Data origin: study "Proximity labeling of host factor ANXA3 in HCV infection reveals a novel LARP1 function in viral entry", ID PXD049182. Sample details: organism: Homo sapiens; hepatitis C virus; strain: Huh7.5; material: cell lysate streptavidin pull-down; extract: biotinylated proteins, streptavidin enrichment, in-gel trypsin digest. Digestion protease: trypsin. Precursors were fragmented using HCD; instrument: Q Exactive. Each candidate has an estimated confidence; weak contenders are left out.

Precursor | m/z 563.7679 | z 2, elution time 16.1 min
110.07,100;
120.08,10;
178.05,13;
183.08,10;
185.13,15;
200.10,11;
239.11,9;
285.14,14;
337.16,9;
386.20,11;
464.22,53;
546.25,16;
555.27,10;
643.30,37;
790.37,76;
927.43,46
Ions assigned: 110.07 immonium H, 120.08 immonium F, 183.08 b2-NH3, 185.13 y1, 200.10 b2, 285.14 internal HF, 337.16 b3, 386.20 y3, 464.22 y7^2, 643.30 y5, 790.37 y6, 927.43 y7
Possible peptides: {"AQHFQENSR[Label:13C(6)15N(4)]": 0.99}
Mods: a heavy SILAC label on R9
Calculated mass: 1125.5191 Da
Error: +1.9 ppm
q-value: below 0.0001
Protein match: Propionyl-CoA carboxylase alpha chain, mitochondrial (PCCA, P05165)
Position in protein: 540-548
Residues the ladder does not order: A1-Q2, Q5-E6, N7-S8